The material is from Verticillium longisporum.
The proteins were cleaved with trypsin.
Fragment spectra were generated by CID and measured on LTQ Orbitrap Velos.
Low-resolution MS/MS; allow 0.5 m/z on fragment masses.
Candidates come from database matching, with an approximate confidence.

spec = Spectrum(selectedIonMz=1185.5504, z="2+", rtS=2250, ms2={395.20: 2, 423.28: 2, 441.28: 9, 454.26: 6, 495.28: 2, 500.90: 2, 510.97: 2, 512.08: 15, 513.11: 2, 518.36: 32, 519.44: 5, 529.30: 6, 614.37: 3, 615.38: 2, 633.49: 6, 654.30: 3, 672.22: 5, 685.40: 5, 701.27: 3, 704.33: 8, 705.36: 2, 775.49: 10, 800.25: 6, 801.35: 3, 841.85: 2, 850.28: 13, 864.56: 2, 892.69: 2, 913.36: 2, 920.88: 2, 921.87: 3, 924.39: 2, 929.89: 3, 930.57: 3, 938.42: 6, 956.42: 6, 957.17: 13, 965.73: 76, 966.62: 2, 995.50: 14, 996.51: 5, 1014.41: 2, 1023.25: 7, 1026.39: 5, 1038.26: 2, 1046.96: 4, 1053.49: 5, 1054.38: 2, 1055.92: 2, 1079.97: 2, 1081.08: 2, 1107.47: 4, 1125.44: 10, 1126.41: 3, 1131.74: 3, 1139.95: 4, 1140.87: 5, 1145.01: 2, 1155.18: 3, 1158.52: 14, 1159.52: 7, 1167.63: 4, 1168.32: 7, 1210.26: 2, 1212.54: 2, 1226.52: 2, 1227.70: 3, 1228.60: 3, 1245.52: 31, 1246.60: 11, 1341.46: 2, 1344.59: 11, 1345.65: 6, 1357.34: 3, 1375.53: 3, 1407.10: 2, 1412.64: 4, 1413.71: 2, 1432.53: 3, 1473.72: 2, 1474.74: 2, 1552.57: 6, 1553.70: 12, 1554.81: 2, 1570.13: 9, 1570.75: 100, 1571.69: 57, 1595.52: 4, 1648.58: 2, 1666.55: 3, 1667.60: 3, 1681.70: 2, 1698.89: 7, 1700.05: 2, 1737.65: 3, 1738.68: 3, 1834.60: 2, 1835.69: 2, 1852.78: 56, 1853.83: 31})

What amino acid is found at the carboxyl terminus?
Lysine (K)

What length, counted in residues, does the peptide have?
Number of residues: 22.

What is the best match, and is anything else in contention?
[Gln->pyro-Glu]-QTLDAC[Carbamidomethyl]KPEVSYGYAADGNSIK
Probability correct: 99%

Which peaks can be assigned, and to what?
{"518.36": "y5", "704.33": "y7", "775.49": "y8", "938.42": "y9", "995.50": "y10", "1158.52": "y11", "1245.52": "y12", "1344.59": "y13", "1570.75": "y15", "1698.89": "y16", "850.28": "y16²⁺", "929.89": "y17²⁺", "965.73": "y18²⁺", "441.28": "b4", "512.08": "b5", "672.22": "b6", "800.25": "b7", "1026.39": "b9", "1125.44": "b10", "1212.54": "b11", "1375.53": "b12", "1432.53": "b13", "1737.65": "b16", "1852.78": "b17", "1553.70": "y15-NH3", "654.30": "b6-H2O", "1107.47": "b10-H2O", "1835.69": "b17-NH3", "513.11": "b5+i", "519.44": "y5+i", "705.36": "y7+i", "801.35": "b7+i", "996.51": "y10+i", "1126.41": "b10+i", "1159.52": "y11+i", "1246.60": "y12+i", "1345.65": "y13+i", "1554.81": "y15-NH3+i", "1571.69": "y15+i", "1700.05": "y16+i", "1738.68": "b16+i", "1853.83": "b17+i"}

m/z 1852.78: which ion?
For m/z 1852.78, the assignment is b17: the first 17 residues (QTLDACKPEVSYGYAAD), charge 1+.